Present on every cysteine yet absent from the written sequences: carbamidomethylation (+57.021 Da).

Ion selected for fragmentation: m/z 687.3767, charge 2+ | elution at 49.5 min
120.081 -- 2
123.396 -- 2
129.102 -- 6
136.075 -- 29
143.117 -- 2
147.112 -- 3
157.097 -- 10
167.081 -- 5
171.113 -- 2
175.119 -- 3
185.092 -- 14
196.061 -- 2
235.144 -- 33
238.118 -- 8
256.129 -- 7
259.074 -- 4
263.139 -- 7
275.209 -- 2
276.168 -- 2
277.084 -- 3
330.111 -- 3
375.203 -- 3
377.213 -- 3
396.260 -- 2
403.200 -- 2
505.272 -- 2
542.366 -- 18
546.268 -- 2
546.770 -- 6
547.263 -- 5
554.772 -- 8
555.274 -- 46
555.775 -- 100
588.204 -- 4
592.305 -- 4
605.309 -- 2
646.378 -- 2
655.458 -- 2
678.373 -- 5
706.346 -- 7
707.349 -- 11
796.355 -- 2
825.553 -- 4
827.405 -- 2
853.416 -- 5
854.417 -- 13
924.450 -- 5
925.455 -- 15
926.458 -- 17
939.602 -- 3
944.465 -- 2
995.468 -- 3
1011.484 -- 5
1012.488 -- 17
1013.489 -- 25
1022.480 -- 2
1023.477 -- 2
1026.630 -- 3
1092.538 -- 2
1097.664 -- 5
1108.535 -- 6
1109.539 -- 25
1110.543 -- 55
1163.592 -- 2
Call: EM(ox)ASNGLIPGIKK 90%
Molecular formula: C59H104N16O19S | Error: +0.3 ppm | Species: Bacteroides intestinalis | Order taken from the database: E1-M2, G6-L7, P9-I11
Interpreted peaks:
147.112: y_1
275.209: y_2
542.366: y_5
655.458: y_6
825.553: y_8
939.602: y_9
1026.630: y_10
1097.664: y_11
277.084: b_2
129.102: y_1-H2O
259.074: b_2-H2O
330.111: b_3-H2O
588.204: b_6-H2O
605.309: b_12-H2O^2+
678.373: precursor-H2O^2+
Another precursor seems to contribute: YVPSAFNSQTTR, 2+, precursor 685.84. Ions: y_1 175.119, b_2 263.139, y_2 276.168, y_3 377.213, y_4 505.272, y_5 592.305, y_6 706.346, y_7 853.416, y_8 924.450, y_9 1011.484, y_10 1108.535

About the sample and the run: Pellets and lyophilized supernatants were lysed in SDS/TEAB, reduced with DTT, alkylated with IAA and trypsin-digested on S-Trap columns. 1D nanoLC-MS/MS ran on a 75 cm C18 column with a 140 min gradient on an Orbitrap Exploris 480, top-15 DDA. Cleaved with trypsin. Spectra from Orbitrap Exploris 480, fragmentation method HCD.